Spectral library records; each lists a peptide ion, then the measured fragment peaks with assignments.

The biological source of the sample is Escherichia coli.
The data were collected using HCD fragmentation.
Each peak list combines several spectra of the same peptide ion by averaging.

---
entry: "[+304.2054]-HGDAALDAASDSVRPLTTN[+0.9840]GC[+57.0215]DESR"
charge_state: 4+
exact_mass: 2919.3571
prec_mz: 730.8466
m_z: [110.072,133.062,136.077,139.088,141.094,141.104,143.100,145.101,145.111,147.109,157.099,158.082,158.094,159.078,160.089,162.096,163.100,163.112,165.119,166.103,175.120,187.073,201.184,203.184,205.192,219.195,221.196,221.640,223.202,229.121,250.152,259.095,262.153,298.660,305.211,307.664,323.222,343.183,359.244,364.705,376.251,378.702,391.197,442.273,451.319,492.758,528.278,614.321,685.362,722.398,723.279,756.395,796.876,838.311,854.392,897.907,933.427,968.947,979.539,1026.466,1027.445,1083.000,1157.599,1250.551]
RelativeIntensity: [0.40,0.10,0.19,0.09,0.08,0.08,0.10,0.16,0.08,0.13,0.09,0.07,0.08,0.08,0.08,0.09,0.18,0.09,0.12,0.41,0.38,0.10,0.28,0.11,0.09,0.30,0.11,0.22,0.08,0.07,0.07,0.16,0.23,0.08,0.16,0.90,0.12,1.00,0.08,0.08,0.07,0.68,0.20,0.17,0.16,0.65,0.10,0.09,0.09,0.06,0.41,0.26,0.20,0.11,0.09,0.22,0.18,0.14,0.09,0.14,0.14,0.07,0.10,0.10]
ion: ["imm. H",null,null,null,null,null,null,null,null,null,null,null,"y1-NH3","internal-AS",null,null,null,null,null,null,"y1","internal-DA",null,null,null,null,null,"b1 2+",null,"internal-LD","b2 2+",null,"y2","b3-H2O 2+","cleaved tag","b3 2+",null,"b4 2+",null,null,null,"b5 2+","y3","b1",null,"b7 2+","b8 2+","b3","b4",null,"y6","b5","y14 2+","y7","y15 2+","y16 2+","y17 2+","y18 2+",null,"y19 2+",null,"y20 2+",null,"y11"]
Probability: 99%

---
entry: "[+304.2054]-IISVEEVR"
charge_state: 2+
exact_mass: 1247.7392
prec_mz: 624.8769
m_z: [102.055,104.950,139.087,141.093,141.103,143.100,143.110,145.100,145.110,147.109,149.117,157.097,158.093,159.115,161.111,163.111,165.118,175.119,182.154,187.108,201.124,201.183,203.184,205.191,219.194,221.194,223.201,229.118,257.161,259.093,274.188,304.227,305.210,316.149,358.161,390.299,403.231,417.293,418.294,445.194,515.244,531.378,532.274,600.401,618.411,631.342,699.470,717.482,718.374,831.458,841.442,846.522,926.535,944.543,975.565,1026.547,1028.553,1030.561,1088.636,1100.634,1102.640,1104.645,1106.649,1108.653]
RelativeIntensity: [0.09,0.06,0.12,0.09,0.06,0.15,0.05,0.14,0.10,0.14,0.13,0.05,0.17,0.04,0.05,0.07,0.03,0.65,0.07,0.06,0.05,0.32,0.11,0.14,0.17,0.05,0.06,0.05,0.15,0.08,0.91,0.09,0.24,0.04,0.05,0.14,0.18,0.04,0.72,0.06,0.03,0.18,0.10,0.07,0.10,0.09,0.04,0.06,0.41,0.75,0.05,0.12,0.04,1.00,0.14,0.04,0.05,0.15,0.04,0.10,0.12,0.13,0.18,0.10]
ion: ["imm. E",null,null,null,null,null,null,null,null,null,null,null,"y1-NH3","internal-SV-CO",null,null,null,"y1",null,"internal-SV","internal-IS",null,null,null,null,null,null,"internal-VE","y2-NH3","internal-EE","y2",null,"cleaved tag","internal-SVE","internal-VEE","a1","y3",null,"b1","internal-SVEE","y4-NH3","b2","y4","b3-H2O","b3","y5","b4-H2O","b4","y6","y7",null,"b5",null,null,"b6",null,null,null,null,null,null,null,null,null]
Probability: 99%